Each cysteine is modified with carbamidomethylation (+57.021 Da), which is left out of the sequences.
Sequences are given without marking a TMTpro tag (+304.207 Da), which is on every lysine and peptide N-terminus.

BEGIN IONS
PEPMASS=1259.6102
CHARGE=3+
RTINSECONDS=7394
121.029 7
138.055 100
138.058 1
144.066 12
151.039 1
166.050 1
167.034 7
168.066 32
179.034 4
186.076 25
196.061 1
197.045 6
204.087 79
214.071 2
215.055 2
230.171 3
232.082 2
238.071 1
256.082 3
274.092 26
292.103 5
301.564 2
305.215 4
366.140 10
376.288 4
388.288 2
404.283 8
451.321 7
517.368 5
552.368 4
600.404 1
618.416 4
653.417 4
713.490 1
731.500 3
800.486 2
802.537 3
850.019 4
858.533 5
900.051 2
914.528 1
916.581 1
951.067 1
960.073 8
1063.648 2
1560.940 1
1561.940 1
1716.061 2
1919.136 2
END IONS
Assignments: 451.321 y1+, 552.368 y2+, 653.417 y3+, 800.486 y4+, 914.528 y5+, 404.283 b1+, 517.368 b2+, 618.416 b3+, 731.500 b4+, 802.537 b5+, 916.581 b6+, 1063.648 b7+, 600.404 b3-H2O+, 713.490 b4-H2O+, 376.288 a1+, 138.055 HexNAc fragment oxonium, 144.066 HexNAc fragment oxonium, 168.066 HexNAc-2H2O oxonium, 186.076 HexNAc-H2O oxonium, 204.087 HexNAc oxonium, 366.140 HexHexNAc oxonium, 858.533 Y0++, 960.073 Y1++, 1716.061 Y0+, 1919.136 Y1+, 305.215 intact tag
Best hit: VLTLANFTTK carrying about 2061 Da of N-glycan of unsettled composition
Conf.: strong, 90%
Other possibilities: nothing close
Neutral mass: 3775.809 Da

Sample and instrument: Material from Mus musculus was analysed. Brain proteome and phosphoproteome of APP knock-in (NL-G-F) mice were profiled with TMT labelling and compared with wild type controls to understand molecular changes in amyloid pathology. Conditions of this sample: material: brain. The digest was prepared with trypsin. For these measurements the instrument was Q Exactive HF and fragmentation was done by HCD.